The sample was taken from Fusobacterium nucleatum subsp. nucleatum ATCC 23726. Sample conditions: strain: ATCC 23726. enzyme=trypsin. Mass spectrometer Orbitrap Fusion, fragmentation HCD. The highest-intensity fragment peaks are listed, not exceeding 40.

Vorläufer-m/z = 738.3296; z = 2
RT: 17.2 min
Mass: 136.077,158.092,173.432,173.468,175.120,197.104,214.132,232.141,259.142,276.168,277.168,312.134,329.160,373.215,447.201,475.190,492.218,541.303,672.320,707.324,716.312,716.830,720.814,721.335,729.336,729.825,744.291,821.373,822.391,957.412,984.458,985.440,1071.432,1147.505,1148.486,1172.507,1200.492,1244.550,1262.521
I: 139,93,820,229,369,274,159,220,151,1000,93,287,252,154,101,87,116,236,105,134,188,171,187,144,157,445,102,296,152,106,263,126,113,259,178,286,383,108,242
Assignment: GRDYYNSTNETR
Probability: 0.99
Formula: C60H90N20O24
Calculated mass: 1474.6437 Da
Explained intensity: 57%
From protein: Uncharacterized protein (HMPREF0397_1798, D5RF13)
Precursor neutral mass: 1474.645 Da
Residues the ladder does not order: G1-R2, S7-T8
Annotated peaks: y_1 = 175.120, y_2 = 276.168, y_6 = 707.324, y_7 = 821.373, y_9 = 1147.505, y_10 = 1262.521, b_2 = 214.132, b_3 = 329.160, b_4 = 492.218, b_8 = 957.412, b_9 = 1071.432, b_10 = 1200.492, y_1-NH3 = 158.092, y_2-NH3 = 259.142, b_2-NH3 = 197.104, b_3-NH3 = 312.134, b_4-NH3 = 475.190, p-H2O++ = 729.336, p-NH3++ = 729.825, imm(Y) = 136.077